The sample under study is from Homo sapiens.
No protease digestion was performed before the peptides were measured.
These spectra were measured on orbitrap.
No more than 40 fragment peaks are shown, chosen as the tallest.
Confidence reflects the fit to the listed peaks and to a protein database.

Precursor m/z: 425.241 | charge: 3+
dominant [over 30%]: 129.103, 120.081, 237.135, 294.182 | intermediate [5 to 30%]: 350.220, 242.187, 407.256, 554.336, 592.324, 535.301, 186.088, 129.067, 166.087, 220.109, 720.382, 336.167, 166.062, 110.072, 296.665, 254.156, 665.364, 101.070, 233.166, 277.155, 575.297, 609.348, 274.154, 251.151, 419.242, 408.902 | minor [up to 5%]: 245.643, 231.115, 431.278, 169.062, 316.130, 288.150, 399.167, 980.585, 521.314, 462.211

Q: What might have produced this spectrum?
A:
1. VHLGQGQFLKF	very high

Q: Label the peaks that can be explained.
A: 101.070 Imm-Q; 110.072 Imm-H; 120.081 Imm-F; 166.087 y1+; 186.088 int. GQ; 237.135 b2+; 242.187 int. LK; 251.151 int. HL; 277.155 y2-NH3+; 288.150 b6-NH3++; 294.182 y2+; 296.665 b6++; 350.220 b3+; 419.242 precursor-H2O+++; 535.301 b5+; 554.336 y4+; 575.297 b6-NH3+; 592.324 b6+; 665.364 y5-NH3+; 720.382 b7+

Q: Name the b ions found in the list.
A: b2, b3, b5, b6 and b7.

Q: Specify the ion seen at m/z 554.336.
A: The annotation at m/z 554.336 is y4+, which stands for the last 4 residues (FLKF), charge 1+.

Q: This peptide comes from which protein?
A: Nestin (NES, P48681), residues 1596 to 1606.